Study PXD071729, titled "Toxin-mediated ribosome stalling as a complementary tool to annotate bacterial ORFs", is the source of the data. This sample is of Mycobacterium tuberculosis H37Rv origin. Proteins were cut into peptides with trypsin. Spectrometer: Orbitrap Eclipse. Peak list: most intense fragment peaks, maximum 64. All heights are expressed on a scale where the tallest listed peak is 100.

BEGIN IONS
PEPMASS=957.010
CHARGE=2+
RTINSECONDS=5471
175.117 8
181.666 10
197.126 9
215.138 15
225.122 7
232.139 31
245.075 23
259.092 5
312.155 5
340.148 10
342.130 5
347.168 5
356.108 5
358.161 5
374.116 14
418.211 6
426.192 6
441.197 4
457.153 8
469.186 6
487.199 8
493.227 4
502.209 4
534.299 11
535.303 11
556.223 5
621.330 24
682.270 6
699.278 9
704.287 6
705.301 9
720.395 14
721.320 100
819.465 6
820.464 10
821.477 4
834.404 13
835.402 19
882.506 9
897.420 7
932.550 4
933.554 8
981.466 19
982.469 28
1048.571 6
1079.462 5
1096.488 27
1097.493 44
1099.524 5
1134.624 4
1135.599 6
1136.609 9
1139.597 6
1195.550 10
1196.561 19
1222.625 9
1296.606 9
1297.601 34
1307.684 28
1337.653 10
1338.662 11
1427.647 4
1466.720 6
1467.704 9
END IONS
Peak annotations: y1 (175.117), y8 (882.506), y11 (1139.597), y13 (1307.684), b4 (493.227), b3-H2O (312.155)
Likeliest peptide: LDTYLPAGAEPIVNVGQR
Posterior probability: 0.85
Theoretical neutral mass: 1912.0054 Da | Matched intensity: 8% | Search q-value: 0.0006 | From protein: Phosphatidylserine decarboxylase proenzyme (psd, P9WHQ5) | Location: 202-219 | Organism: Mycobacterium tuberculosis | Residues whose order the peaks leave open: L1-Y4, P6-A7, G8-E10, P11-Q17
Probable second peptide in the scan: EIDEETVDFIPNYDGR [z=2] - y2 (232.139), b4 (487.199), y6 (721.320), y7 (834.404), y8 (981.466), y9 (1096.488), y11 (1296.606)